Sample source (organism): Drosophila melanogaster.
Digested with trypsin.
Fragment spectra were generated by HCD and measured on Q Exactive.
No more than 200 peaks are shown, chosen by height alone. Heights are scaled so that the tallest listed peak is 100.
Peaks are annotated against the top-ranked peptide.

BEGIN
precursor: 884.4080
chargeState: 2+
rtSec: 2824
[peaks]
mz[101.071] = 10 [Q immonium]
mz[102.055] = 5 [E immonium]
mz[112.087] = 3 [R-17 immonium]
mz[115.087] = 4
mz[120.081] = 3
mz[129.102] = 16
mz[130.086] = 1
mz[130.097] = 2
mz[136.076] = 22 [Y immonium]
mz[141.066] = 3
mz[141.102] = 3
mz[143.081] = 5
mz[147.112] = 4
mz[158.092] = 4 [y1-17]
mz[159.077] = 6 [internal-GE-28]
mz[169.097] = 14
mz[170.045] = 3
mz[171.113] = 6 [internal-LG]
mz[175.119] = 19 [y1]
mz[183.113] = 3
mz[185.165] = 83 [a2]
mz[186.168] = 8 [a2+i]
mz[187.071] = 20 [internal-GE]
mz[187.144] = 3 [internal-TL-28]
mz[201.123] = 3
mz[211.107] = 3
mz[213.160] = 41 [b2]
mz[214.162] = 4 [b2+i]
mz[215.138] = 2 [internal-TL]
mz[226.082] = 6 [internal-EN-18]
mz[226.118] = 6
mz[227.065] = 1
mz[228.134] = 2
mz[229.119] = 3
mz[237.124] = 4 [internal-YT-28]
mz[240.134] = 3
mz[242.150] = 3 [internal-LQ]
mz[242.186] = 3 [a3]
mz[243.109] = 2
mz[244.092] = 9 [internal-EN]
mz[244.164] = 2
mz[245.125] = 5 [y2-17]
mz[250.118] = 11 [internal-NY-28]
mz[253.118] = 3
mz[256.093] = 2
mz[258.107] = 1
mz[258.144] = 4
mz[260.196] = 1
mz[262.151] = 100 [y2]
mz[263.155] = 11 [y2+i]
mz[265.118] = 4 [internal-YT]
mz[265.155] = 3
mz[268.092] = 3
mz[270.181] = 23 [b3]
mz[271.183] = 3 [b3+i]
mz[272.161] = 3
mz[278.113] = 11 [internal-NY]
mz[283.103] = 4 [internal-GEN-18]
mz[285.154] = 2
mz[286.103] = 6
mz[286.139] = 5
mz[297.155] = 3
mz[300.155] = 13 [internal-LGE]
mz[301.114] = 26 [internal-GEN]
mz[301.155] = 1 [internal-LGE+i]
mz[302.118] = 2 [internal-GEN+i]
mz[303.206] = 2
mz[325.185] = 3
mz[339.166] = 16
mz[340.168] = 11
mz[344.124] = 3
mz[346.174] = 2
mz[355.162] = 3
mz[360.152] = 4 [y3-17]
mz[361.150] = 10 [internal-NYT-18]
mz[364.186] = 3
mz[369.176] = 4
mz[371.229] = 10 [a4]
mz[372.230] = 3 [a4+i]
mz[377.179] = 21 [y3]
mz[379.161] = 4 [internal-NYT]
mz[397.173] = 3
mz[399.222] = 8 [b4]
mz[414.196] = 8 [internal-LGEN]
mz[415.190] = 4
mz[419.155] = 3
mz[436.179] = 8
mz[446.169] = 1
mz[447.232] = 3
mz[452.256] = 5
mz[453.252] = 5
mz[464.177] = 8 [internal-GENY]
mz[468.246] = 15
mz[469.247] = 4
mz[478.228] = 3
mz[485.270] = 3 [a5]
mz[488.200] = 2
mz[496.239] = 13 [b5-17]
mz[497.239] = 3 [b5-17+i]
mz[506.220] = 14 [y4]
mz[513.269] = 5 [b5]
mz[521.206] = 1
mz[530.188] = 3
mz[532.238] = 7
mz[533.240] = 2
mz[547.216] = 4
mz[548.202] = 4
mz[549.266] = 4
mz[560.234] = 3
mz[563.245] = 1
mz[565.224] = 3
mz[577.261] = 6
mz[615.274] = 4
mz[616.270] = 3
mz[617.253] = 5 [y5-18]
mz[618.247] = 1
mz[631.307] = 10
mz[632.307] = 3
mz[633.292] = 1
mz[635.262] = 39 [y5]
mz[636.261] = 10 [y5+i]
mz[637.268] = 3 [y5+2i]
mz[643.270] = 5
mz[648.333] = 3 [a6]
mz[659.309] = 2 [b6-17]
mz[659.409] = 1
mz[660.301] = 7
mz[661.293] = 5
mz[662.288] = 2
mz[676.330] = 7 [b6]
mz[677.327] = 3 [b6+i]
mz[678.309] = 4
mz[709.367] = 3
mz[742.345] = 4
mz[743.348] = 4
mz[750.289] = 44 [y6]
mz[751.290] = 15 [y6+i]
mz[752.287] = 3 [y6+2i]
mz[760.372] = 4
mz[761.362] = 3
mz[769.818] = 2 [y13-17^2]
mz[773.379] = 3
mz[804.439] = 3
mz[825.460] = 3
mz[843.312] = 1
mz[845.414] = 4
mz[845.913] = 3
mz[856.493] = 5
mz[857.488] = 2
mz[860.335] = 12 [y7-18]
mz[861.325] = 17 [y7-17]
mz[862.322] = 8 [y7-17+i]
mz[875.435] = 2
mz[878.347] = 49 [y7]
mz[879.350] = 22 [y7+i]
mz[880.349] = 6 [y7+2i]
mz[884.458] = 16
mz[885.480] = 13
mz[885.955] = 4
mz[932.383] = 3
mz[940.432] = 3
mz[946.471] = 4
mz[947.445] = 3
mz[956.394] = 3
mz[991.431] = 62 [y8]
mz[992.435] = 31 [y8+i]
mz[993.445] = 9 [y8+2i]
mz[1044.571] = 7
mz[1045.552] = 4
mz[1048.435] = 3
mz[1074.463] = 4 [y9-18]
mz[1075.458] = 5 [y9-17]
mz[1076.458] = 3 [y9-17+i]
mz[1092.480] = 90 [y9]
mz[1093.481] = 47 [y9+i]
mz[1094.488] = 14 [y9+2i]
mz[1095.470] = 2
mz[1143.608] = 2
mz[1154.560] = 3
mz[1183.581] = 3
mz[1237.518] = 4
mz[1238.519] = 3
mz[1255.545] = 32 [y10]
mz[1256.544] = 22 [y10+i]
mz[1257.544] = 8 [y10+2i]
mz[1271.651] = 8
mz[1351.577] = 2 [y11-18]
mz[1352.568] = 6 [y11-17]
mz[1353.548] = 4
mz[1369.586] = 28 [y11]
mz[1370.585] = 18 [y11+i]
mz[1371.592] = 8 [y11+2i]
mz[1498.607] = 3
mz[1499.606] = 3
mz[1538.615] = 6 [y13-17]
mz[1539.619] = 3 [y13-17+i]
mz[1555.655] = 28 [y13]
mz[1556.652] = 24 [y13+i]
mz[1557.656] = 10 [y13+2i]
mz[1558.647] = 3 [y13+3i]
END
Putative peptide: VLGENYTLQDEEDSR, 99%
Molecular formula: C73H114N20O31 | Theoretical neutral mass: 1766.7959 Da | Precursor error: +3.1 ppm | Backbone bonds with an ion: 13 of 14 | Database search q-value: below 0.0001 | Residues whose order the peaks leave open: V1-L2